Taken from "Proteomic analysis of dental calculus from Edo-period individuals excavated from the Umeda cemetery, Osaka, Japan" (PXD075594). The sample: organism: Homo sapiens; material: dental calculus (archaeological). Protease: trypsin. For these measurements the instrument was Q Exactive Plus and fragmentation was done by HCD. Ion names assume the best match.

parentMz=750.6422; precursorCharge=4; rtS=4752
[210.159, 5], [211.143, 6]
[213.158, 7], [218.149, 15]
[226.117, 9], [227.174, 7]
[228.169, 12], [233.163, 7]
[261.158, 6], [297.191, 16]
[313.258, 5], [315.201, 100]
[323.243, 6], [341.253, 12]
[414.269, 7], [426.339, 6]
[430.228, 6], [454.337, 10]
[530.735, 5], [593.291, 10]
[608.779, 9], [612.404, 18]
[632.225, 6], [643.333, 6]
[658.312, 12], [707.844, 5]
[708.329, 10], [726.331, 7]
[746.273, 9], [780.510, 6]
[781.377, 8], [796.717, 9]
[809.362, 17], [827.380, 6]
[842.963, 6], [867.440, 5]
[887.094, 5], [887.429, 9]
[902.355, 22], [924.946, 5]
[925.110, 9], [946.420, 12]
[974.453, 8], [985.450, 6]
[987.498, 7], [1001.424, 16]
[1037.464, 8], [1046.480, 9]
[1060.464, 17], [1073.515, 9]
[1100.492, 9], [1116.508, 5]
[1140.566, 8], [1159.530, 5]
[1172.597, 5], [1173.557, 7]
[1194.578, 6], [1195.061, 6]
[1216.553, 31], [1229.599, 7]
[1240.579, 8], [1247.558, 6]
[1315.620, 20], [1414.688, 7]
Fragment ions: y2 at 218.149, y3 at 315.201, y4 at 430.228, y5 at 593.291, y7 at 809.362, y8 at 946.420, y9 at 1060.464, y9++ at 530.735, y10 at 1159.530, y11 at 1216.553, y11++ at 608.779, y12 at 1315.620, y12++ at 658.312, y13 at 1414.688, y13++ at 707.844, y14++ at 781.377, y19++ at 1046.480, y22++ at 1194.578, y22+++ at 796.717, y25+++ at 887.094, b2 at 228.169, b3 at 341.253, b4 at 454.337, b6 at 612.404, b16++ at 842.963, y3-H2O at 297.191, y19-H2O++ at 1037.464, b2-H2O at 210.159, b2-NH3 at 211.143, b3-H2O at 323.243, a3 at 313.258, a4 at 426.339, VI internal at 213.158, II internal at 227.174, y25+++ 13C at 887.429
Plausible peptides:
  KVIISAPAKNEDATFVVGVNHTDYDPAK (firm)
Modified residues: none; Molecular formula: C134H211N35O43; Backbone bonds with an ion: 17 of 27; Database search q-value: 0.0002